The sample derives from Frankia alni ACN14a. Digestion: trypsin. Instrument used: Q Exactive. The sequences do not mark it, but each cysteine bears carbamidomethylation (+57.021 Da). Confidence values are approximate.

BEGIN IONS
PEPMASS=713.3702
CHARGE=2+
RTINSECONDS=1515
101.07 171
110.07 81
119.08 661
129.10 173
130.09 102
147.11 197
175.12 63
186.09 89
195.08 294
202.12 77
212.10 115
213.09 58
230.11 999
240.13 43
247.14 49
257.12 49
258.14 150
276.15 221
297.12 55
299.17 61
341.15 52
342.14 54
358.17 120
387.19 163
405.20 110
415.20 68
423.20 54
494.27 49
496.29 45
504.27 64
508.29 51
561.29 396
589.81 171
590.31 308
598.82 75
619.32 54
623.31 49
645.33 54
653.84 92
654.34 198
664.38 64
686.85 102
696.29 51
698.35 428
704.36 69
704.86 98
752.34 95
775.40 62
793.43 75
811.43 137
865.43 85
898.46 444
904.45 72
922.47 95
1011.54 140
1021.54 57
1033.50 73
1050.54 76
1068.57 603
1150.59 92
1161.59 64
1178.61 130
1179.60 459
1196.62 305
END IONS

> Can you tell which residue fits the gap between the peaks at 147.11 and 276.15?
The gap amounts to 129.04; the matching residue is glutamate (E) at residue mass 129.04.

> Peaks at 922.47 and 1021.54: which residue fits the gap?
Here the gap is 99.07, a match for valine (V) with its residue mass of 99.07.

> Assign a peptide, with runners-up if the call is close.
TQQGLSLHGVEEK
Chance of being right: 99%

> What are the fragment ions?
147.11 (y1), 276.15 (y2), 405.20 (y3), 504.27 (y4), 561.29 (y5), 698.35 (y6), 811.43 (y7), 898.46 (y8), 1011.54 (y9), 1068.57 (y10), 1196.62 (y11), 598.82 (y11++), 230.11 (b2), 358.17 (b3), 415.20 (b4), 922.47 (b9), 1021.54 (b10), 1150.59 (b11), 129.10 (y1-H2O), 130.09 (y1-NH3), 258.14 (y2-H2O), 387.19 (y3-H2O), 793.43 (y7-H2O), 1178.61 (y11-H2O), 1179.60 (y11-NH3), 589.81 (y11-H2O++), 590.31 (y11-NH3++), 653.84 (y12-H2O++), 654.34 (y12-NH3++), 212.10 (b2-H2O), 213.09 (b2-NH3), 341.15 (b3-NH3), 202.12 (a2), 704.36 (p-H2O++), 704.86 (p-NH3++), 186.09 (internal-QG), 257.12 (internal-QQ), 299.17 (internal-QGL), 423.20 (internal-HGVE), 101.07 (imm. Q), 110.07 (imm. H)

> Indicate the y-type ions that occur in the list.
y1, y2, y3, y4, y5, y6, y7, y8, y9, y10 and y11.

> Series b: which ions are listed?
b2, b3, b4, b9, b10 and b11.

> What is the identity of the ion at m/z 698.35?
The peak at m/z 698.35 comes from y6, that is, the last 6 residues (HGVEEK), charge 1+.